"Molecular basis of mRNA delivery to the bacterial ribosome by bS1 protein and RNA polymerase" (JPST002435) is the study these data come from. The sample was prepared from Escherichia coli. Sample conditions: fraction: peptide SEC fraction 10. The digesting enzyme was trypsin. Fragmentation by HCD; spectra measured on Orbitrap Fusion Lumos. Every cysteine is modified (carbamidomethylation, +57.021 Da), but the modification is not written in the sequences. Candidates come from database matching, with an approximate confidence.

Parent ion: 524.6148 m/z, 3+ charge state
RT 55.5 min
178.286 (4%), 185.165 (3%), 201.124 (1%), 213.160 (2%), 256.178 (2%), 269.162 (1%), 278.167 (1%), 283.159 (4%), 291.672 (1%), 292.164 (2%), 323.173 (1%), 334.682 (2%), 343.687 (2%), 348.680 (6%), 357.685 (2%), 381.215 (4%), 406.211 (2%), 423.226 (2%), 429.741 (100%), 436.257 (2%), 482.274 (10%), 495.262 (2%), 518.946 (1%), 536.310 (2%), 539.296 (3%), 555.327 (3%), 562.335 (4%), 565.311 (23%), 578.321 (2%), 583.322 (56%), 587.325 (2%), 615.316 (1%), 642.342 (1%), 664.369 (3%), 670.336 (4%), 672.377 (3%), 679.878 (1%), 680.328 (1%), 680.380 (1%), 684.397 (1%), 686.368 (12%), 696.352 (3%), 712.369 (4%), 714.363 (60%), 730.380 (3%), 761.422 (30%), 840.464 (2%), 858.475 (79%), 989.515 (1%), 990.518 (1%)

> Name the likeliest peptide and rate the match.
RVPETMPPQLFEK, probability 99%

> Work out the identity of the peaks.
b2+ = 256.178, b5-H2O++ = 283.159, b5++ = 292.164, int(PPQ) = 323.173, b6-H2O++ = 348.680, b6++ = 357.685, y6++ = 381.215, b7++ = 406.211, y3+ = 423.226, y7++ = 429.741, int(PPQL) = 436.257, b4+ = 482.274, y8++ = 495.262, y4+ = 536.310, a5+ = 555.327, b5-H2O+ = 565.311, b5+ = 583.322, int(PQLFE) = 615.316, y5+ = 664.369, a6+ = 686.368, b6-H2O+ = 696.352, int(PPQLFE) = 712.369, b6+ = 714.363, y6+ = 761.422, y7-H2O+ = 840.464, y7+ = 858.475, y8+ = 989.515, y8+ isotope = 990.518

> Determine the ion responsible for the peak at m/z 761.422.
The ion observed at m/z 761.422 is y6+. It represents the last 6 residues (PQLFEK), charge 1+.

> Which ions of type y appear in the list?
y3, y4, y5, y6, y7 and y8.